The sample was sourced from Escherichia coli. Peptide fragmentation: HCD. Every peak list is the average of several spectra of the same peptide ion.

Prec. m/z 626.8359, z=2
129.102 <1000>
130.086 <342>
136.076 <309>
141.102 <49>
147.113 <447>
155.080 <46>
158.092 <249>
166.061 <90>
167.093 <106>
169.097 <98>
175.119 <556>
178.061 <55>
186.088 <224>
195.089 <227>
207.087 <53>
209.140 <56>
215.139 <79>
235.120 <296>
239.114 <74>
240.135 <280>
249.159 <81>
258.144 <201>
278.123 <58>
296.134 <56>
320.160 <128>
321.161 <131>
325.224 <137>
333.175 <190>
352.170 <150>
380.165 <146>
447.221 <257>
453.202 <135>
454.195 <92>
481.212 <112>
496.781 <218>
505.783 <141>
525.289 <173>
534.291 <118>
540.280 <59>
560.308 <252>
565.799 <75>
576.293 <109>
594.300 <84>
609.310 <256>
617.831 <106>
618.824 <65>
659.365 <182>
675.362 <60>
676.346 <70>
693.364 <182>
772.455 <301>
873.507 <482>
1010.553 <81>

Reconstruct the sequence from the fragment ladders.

The precursor m/z of 626.8359 at charge 2+ translates to a neutral mass of 1251.657 Da.

y series | from C-terminus | start H2O + H+ (19.018):
y1 147.113: +128.095 = K
y? 333.175: +186.062 = a mass that would fit W, or A + D, or E + G
y? 447.221: +114.046 = N
y? 560.308: +113.087 = L/I
y? 659.365: +99.057 = V
y? 772.455: +113.090 = L/I
y? 873.507: +101.052 = T
y? 1010.553: +137.046 = H
MH+ - last y ion: 242.11 = a mass that would fit E + L/I, or N + Q

b ladder, starting at 1.007 for a proton, read from the N-terminus:
b2 186.088: +185.081 = a mass that would fit A + N, or G + Q
b4 380.165: +194.077 = a mass that would fit G + H
b5 481.212: +101.047 = T
b6 594.300: +113.088 = L/I
b7 693.364: +99.064 = V

Across the two ladders, b 186.088 to the complement of y 1010.553: 57.03 = G

Putting the steps together: [185.081 Da]GHTLVLN[186.062 Da]K. This is not a full sequence. L = Leu or Ile.

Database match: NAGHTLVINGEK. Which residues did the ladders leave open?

- NA: calculated 185.080, observed 185.081
- GE: calculated 186.064, observed 186.062
Whole peptide: calculated 1251.657 Da, measured 1251.657.

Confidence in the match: 99%
Peak labels:
147.11	y1
333.18	y3
447.22	y4
560.31	y5
659.37	y6
772.46	y7
873.51	y8
1010.55	y9
505.78	y9²⁺
534.29	y10²⁺
186.09	b2
380.17	b4
481.21	b5
594.30	b6
693.36	b7
129.10	y1-H2O
130.09	y1-NH3
258.14	y2-H2O
496.78	y9-H2O²⁺
525.29	y10-H2O²⁺
576.29	b6-H2O
675.36	b7-H2O
676.35	b7-NH3
158.09	a2
352.17	a4
617.83	precursor-H2O²⁺
167.09	internal GH-CO
195.09	internal GH
215.14	internal TL
239.11	internal HT
278.12	internal GHT-H2O
296.13	internal GHT